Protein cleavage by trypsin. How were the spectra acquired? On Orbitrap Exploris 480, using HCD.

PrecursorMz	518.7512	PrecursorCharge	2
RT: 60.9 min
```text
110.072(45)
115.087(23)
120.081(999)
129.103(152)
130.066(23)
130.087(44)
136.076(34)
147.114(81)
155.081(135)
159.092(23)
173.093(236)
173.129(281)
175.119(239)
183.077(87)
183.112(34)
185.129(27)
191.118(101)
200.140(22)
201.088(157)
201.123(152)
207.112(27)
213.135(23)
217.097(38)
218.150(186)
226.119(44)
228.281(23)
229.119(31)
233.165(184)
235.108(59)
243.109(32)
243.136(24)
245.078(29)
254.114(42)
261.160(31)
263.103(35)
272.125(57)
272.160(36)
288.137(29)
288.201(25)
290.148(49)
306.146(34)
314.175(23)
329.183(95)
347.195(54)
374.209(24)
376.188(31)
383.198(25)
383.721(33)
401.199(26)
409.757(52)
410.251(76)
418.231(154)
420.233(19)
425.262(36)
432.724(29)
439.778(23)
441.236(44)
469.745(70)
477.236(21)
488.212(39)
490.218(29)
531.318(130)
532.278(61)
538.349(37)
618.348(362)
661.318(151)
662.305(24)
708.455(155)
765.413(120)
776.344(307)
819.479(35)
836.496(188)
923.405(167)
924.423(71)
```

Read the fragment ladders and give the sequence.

Precursor at m/z 518.7512 and 2+, hence neutral mass 1035.488 Da.

y series from the C-terminal end, starting value H2O + H+ (19.018):
y1 175.119: +156.101 = R
y2 290.148: +115.029 = D
y4 532.278: +242.130 = a gap that may be E + L/I, or K + N (this step gives no order)
y5 661.318: +129.040 = E
y6 776.344: +115.026 = D
y7 923.405: +147.061 = F
Delta (MH+ - last y): 113.09 = L/I

b series, N-terminal residue first, counted from a proton (1.007):
b2 261.160: +260.153 = a gap that may be F + L/I (this step gives no order)
b3 376.188: +115.028 = D

That gives LFDE[gap 242.130]DR; these steps do not settle the rest. L stands for leucine or isoleucine, which have the same mass.

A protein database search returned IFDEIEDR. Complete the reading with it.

- IE: calculated 242.127, observed 242.130
Its calculated mass is 1035.487 Da, and the precursor gives 1035.488.

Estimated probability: 98%
Matched peaks:
immonium F	120.08
y1	175.12
a2	233.17
b2	261.16
y2	290.15
b3	376.19
y4	532.28
y5	661.32
y6	776.34
y7	923.41
Further peaks fit a co-eluting peptide: EAAFSLAEAK, charge 2, m/z 518.77; its peaks: y1 147.11, b2 201.09, y2 218.15, b3 272.13, y3 347.20, y4 418.23, y5 531.32, y6 618.35, y7 765.41